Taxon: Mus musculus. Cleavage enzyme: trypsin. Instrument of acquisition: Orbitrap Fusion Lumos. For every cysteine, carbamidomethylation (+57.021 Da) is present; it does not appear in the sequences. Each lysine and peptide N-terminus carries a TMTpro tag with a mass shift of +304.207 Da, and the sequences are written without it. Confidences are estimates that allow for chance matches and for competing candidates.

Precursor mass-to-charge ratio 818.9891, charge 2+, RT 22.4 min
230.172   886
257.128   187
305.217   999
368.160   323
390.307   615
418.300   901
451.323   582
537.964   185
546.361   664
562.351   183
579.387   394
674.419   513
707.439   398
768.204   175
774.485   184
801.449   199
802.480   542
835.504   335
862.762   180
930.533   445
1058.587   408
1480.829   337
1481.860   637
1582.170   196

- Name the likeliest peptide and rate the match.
  LQQQQQQK (99%)

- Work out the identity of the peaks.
  whole tag 305.217 | b1 418.300 | b2 546.361 | a1 390.307 | y1 451.323 | b4 802.480 | b3 674.419 | b5 930.533 | b6 1058.587 | y3 707.439 | y2 579.387 | y4 835.504 | int(QQ) 257.128 | a4 774.485 | y2-NH3 562.351